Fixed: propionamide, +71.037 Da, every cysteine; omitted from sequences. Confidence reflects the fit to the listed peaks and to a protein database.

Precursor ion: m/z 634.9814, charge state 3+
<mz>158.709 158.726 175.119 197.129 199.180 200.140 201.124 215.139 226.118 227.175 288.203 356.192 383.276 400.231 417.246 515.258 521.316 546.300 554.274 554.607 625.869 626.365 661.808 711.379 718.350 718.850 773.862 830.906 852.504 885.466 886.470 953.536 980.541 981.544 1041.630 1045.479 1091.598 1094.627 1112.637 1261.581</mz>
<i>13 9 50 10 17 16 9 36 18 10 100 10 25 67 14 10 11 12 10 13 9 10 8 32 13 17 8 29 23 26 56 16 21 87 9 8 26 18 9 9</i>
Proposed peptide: ELPQLVNDNFPVDPQR and a sodium ion in place of a proton (+21.982 Da), position not fixed by the fragments
Probability correct: 90%
Protein match: S-formylglutathione hydrolase (ESD, Q08E20); Protein positions: 127-142; Species: Bos taurus; Precursor neutral mass: 1901.922 Da
Peaks accounted for: 175.119 (y1), 215.139 (a2), 356.192 (y6 2+), 400.231 (y3), 515.258 (y4), 554.274 (y14 3+), 554.607 (y14 3+ iso1), 661.808 (y11 2+), 711.379 (y6), 718.350 (y12 2+), 718.850 (y12 2+ iso1), 773.862 (y13-NH3 2+), 830.906 (y14 2+)

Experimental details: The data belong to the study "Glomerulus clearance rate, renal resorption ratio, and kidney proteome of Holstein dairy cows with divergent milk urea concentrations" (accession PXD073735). Sample species: Bos taurus. Sample conditions: strain: German Holstein; material: kidney cortex and medulla; medium: total mixed ration, 15% crude protein. Digested with trypsin. The mass spectrometer was Q Exactive HF.